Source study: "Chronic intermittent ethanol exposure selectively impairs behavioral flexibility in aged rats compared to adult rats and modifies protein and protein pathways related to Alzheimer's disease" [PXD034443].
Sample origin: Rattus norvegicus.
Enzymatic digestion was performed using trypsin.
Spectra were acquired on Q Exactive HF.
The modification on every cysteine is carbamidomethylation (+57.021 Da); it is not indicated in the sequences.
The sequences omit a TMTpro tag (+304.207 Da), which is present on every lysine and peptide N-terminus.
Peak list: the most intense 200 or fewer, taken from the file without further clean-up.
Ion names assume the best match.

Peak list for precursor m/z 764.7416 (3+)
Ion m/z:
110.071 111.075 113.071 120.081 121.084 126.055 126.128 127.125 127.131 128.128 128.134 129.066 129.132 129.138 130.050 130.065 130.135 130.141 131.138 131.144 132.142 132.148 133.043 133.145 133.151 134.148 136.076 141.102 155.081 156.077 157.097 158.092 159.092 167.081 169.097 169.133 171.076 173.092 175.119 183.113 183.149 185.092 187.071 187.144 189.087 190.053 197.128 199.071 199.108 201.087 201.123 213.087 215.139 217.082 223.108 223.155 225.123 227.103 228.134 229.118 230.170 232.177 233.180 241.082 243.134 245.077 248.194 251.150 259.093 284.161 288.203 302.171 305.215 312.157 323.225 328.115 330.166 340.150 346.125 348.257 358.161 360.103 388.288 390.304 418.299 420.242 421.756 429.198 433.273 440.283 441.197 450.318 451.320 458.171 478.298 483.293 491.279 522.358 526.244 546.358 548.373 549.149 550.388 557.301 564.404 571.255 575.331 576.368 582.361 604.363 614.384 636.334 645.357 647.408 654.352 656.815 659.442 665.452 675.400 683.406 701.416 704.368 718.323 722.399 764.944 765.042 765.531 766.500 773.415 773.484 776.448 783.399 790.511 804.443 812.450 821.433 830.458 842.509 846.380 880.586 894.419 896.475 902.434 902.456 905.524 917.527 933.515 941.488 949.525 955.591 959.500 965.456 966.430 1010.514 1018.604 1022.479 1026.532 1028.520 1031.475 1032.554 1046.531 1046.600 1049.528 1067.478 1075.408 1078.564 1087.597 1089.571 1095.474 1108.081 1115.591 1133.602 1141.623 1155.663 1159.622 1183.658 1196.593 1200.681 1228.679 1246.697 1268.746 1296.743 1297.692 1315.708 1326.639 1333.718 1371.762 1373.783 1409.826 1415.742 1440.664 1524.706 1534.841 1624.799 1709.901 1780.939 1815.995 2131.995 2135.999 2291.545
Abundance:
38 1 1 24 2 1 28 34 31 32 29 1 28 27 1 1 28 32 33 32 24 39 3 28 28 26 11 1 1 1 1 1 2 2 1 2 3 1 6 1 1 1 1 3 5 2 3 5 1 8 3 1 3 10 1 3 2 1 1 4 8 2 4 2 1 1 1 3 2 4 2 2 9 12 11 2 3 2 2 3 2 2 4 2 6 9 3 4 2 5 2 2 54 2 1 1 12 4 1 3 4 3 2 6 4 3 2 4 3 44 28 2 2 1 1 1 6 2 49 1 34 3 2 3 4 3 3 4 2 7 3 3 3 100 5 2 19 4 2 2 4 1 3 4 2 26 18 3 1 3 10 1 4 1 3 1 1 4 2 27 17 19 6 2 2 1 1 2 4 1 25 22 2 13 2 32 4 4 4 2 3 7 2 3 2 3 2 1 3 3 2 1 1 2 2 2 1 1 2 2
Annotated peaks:
451.32,y1+ +K
614.38,y2+ +Y
701.42,y3+ +S
830.46,y4+ +E
959.50,y5+ +E
1046.53,y6+ +S
1159.62,y7+ +L
420.24,b1+ +D
491.28,b2+ +A
604.36,b3+ +I
675.40,b4+ +A
804.44,b5+ +E
917.53,b6+ +L
1032.55,b7+ +D
1133.60,b8+ +T
1246.70,b9+ +L
1333.72,b10+ +S
683.41,y3-H2O+
812.45,y4-H2O+
941.49,y5-H2O+
1028.52,y6-H2O+
1115.59,b8-H2O+
1228.68,b9-H2O+
1315.71,b10-H2O+
576.37,a3+
647.41,a4+
776.45,a5+
173.09,int AE-CO
183.11,int LS-H2O
187.14,int TL-CO
189.09,int DT-CO
197.13,int TL-H2O
199.07,int DT-H2O
201.09,int AE
201.12,int LS
215.14,int TL
217.08,int DT
225.12,int EL-H2O
229.12,int LD
241.08,int EE-H2O
243.13,int EL
259.09,int EE
284.16,int TLS-H2O
302.17,int TLS
312.16,int LDT-H2O
328.12,int SEE-H2O
330.17,int LDT
340.15,int ELD-H2O
346.13,int SEE
358.16,int ELD
429.20,int AELD
136.08,imm Y
305.22,cleaved tag
126.13,reporter
127.13,reporter
127.13,reporter
128.13,reporter
128.13,reporter
129.13,reporter
129.14,reporter
130.14,reporter
130.14,reporter
131.14,reporter
131.14,reporter
132.14,reporter
132.15,reporter
133.15,reporter
133.15,reporter
134.15,reporter
Top hit: DAIAELDTLSEESYK
Assignment confidence: firm, 99%
Mods: only the fixed ones
Elemental formula: C88[13C]14H164N18[15N]4O36
Calculated mass: 2291.2030 Da
Precursor error: +0.0 ppm
Bonds covered: 14 of 14
Measured neutral mass: 2291.203 Da
Cleavage: one end was not made by the enzyme